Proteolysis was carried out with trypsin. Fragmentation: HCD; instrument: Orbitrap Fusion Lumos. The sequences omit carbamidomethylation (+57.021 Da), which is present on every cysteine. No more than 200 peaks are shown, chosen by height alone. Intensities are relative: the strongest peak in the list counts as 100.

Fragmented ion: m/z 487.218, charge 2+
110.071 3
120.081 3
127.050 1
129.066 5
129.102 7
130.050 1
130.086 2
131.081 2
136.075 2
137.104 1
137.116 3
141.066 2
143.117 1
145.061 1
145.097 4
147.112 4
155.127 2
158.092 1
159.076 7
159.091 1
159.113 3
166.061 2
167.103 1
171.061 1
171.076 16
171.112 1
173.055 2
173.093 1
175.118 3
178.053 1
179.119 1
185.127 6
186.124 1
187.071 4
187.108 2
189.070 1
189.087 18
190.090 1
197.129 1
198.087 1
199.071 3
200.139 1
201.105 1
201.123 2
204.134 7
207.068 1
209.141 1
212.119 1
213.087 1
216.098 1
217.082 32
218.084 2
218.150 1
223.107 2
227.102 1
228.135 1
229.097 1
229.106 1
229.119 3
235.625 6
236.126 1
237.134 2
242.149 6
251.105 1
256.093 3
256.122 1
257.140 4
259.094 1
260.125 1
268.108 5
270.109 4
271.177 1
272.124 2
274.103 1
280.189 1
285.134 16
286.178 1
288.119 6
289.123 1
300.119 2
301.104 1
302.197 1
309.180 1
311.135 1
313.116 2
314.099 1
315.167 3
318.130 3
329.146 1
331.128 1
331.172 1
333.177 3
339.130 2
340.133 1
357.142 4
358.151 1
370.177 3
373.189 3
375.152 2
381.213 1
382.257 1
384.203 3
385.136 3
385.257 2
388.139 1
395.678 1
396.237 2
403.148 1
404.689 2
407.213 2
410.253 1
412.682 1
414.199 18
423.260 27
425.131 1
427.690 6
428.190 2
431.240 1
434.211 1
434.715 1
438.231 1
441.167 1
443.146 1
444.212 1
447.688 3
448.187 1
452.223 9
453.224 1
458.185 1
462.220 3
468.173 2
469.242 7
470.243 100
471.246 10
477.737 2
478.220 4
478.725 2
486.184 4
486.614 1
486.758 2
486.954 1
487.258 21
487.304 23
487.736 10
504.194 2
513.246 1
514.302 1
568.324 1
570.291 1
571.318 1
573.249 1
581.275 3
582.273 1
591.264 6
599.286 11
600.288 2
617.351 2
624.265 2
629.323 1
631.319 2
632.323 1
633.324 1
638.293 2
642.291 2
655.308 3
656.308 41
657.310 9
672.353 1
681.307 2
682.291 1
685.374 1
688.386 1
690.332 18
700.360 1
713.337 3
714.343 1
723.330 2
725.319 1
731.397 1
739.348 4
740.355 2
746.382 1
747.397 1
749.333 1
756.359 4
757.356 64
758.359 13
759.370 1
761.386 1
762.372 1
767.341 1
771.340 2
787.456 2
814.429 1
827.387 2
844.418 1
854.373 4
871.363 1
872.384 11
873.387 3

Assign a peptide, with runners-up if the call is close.
TDTGEPMGR[+10.0083] (confidence 99%)

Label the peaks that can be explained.
131.08 (internal-TG-CO), 141.07 (internal-TG-H2O), 159.08 (internal-TG), 185.13 (y1+), 187.07 (internal-GE), 189.07 (internal-MG), 189.09 (a2+), 190.09 (a2+ isotope), 199.07 (b2-H2O+), 217.08 (b2+), 218.08 (b2+ isotope), 227.10 (internal-EP), 235.63 (y4++), 236.13 (y4++ isotope), 242.15 (y2+), 256.09 (internal-DTG-H2O), 270.11 (internal-TGE-H2O), 274.10 (internal-DTG), 288.12 (internal-TGE), 289.12 (internal-TGE isotope), 300.12 (b3-H2O+), 318.13 (b3+), 357.14 (b4-H2O+), 370.18 (y7-H2O++), 373.19 (y3+), 375.15 (b4+), 403.15 (internal-DTGE), 427.69 (y8-H2O++), 428.19 (y8-H2O++ isotope), 470.24 (y4+), 471.25 (y4+ isotope), 504.19 (b5+), 581.28 (y5-H2O+), 599.29 (y5+), 600.29 (y5+ isotope), 638.29 (y6-H2O+), 656.31 (y6+), 657.31 (y6+ isotope), 739.35 (y7-H2O+), 740.36 (y7-H2O+ isotope), 757.36 (y7+), 758.36 (y7+ isotope), 854.37 (y8-H2O+), 872.38 (y8+), 873.39 (y8+ isotope)

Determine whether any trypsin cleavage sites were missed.
There are none.

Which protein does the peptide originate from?
Heat shock protein HSP 90-alpha (HSP90AA1, P07900), residues 174 to 182.

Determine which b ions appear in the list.
b2, b3, b4 and b5.

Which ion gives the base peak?
Ion y4+ is the peak at m/z 470.243: the last 4 residues (PMGR), charge 1+.